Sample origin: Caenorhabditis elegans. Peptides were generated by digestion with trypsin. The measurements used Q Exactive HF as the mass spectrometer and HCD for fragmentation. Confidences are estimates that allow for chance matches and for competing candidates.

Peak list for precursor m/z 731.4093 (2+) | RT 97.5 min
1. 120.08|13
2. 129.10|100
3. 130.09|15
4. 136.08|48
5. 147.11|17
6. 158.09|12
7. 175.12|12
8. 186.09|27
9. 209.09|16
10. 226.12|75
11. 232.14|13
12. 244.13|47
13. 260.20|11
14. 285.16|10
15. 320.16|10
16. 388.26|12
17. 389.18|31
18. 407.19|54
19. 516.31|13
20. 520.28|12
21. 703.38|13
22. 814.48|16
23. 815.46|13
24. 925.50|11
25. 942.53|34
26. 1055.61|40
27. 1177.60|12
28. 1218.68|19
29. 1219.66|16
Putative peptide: DKYLQNAIQQLK (high)
Formula: C65H108N18O20 | Calculated mass: 1460.7987 Da | Precursor error: +3.6 ppm | Explained intensity: 81% | Bonds covered: 8 of 11 | Protein match: ATP synthase F(0) complex subunit B2, mitochondrial (asb-2, Q19126) | Location: 288-299 | Taxon: Caenorhabditis elegans | Residues the ladder does not order: D1-K2, N6-I8
Peak annotations: y1 = 147.11, y2 = 260.20, y3 = 388.26, y4 = 516.31, y7 = 814.48, y8 = 942.53, y9 = 1055.61, y10 = 1218.68, b2 = 244.13, b3 = 407.19, b4 = 520.28, y1-H2O = 129.10, y1-NH3 = 130.09, b2-H2O = 226.12, b3-H2O = 389.18, int(NA-CO) = 158.09, int(NA) = 186.09, Imm-Y = 136.08